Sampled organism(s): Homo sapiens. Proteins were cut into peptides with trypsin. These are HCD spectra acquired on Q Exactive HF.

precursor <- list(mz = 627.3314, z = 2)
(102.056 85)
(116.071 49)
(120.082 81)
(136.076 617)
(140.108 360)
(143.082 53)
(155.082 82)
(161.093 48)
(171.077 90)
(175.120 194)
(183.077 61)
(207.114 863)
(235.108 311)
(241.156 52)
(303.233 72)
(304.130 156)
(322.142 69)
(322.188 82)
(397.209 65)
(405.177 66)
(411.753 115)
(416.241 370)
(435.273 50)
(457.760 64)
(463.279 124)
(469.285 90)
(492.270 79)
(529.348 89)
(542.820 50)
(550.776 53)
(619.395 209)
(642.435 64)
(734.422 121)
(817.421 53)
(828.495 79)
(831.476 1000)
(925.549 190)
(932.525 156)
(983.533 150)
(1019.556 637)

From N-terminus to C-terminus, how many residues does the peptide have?
Length: 10 residues.

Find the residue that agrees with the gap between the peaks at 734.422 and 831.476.
Gap: 97.054 | Match: proline (P) | Residue mass: 97.053

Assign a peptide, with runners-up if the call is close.
AYSTPDK(prop)IFR
Assignment confidence: 90%

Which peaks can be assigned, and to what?
imm(F) 120.082
imm(Y) 136.076
y1+ 175.120
a2+ 207.114
b2+ 235.108
b3-H2O+ 304.130
b3+ 322.142
y2+ 322.188
internal PDK(prop) 397.209
b4-H2O+ 405.177
y6++ 416.241
y3+ 435.273
y7-H2O++ 457.760
y4+ 619.395
y5+ 734.422
y6+ 831.476
y7+ 932.525
y8+ 1019.556

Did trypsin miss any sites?
No.

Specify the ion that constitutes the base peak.
Ion y6+ is the peak at m/z 831.476: the last 6 residues (PDKIFR), charge 1+.